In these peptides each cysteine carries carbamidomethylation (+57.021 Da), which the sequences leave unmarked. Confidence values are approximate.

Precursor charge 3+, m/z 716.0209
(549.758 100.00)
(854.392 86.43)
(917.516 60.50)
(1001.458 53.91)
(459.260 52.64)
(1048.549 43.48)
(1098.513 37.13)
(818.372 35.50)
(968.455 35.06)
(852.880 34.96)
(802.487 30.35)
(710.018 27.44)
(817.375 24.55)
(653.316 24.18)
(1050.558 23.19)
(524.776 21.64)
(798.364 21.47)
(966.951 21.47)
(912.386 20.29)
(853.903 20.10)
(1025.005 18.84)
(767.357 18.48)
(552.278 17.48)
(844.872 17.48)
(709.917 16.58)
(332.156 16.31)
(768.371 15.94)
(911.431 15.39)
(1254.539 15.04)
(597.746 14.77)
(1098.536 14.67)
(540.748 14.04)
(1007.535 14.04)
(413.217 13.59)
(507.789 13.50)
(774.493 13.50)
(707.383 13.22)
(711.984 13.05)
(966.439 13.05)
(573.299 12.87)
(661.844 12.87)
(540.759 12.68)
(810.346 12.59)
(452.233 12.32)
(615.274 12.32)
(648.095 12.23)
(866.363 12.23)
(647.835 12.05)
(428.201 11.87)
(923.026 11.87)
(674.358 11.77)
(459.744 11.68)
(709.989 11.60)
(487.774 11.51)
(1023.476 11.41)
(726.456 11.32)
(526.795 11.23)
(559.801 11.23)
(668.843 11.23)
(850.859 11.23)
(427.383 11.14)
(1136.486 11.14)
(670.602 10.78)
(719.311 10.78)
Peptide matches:
  PLARPPGLDMPFSNTTEFR 0.99
Mods: none
Elemental formula: C96H148N26O28S
Monoisotopic mass: 2145.0677 Da
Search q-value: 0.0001
Measured neutral mass: 2145.041 Da
Order taken from the database: A3-L8, T16-R19
Interpreted peaks:
ion	m/z
y4	552.278
y5	653.316
y6	767.357
y7	854.392
y8	1001.458
y9	1098.513
y9^2	549.758
y10^2	615.274
y17^2	968.455
y18^2	1025.005
b8	802.487
b9	917.516
b9^2	459.260
b10	1048.549
b10^2	524.776
b11^2	573.299
y9-H2O^2	540.759
a8	774.493
prec-H2O^3	710.018
internal PFS	332.156

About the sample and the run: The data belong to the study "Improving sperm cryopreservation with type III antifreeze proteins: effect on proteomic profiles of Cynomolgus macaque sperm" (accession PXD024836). Experimental condition: organism: Macaca fascicularis; material: sperm. The enzyme used for digestion was trypsin. The spectra were recorded on timsTOF Pro.